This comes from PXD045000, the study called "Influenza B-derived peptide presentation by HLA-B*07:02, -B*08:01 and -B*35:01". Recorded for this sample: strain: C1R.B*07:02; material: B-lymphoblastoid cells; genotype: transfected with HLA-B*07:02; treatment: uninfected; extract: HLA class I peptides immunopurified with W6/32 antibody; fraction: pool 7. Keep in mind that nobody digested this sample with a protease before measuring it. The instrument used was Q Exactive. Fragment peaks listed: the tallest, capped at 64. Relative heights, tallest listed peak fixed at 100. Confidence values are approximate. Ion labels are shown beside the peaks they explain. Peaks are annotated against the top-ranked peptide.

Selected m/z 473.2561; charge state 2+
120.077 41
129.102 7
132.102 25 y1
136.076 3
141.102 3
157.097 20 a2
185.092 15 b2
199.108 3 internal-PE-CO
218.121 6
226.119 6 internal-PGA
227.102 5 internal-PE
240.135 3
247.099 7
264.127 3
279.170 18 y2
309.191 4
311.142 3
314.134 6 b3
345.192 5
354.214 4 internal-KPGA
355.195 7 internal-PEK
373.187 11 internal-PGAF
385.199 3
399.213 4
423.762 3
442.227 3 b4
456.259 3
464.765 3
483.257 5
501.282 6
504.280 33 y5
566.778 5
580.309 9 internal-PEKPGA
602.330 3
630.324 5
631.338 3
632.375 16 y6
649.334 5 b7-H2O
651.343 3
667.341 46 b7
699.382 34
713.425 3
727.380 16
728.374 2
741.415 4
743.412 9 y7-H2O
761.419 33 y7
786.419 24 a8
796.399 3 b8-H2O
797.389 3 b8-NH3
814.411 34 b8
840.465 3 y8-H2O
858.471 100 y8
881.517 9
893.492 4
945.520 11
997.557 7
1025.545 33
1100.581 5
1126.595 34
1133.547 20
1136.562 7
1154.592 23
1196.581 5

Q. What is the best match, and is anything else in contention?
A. SPEKPGAFL (confidence 0.99)

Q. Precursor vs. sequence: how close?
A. Compared with the calculated m/z (473.2556), the error amounts to +1.0 ppm.

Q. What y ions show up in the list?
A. y1, y2, y5, y6, y7 and y8.

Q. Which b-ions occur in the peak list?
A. b2, b3, b4, b7 and b8.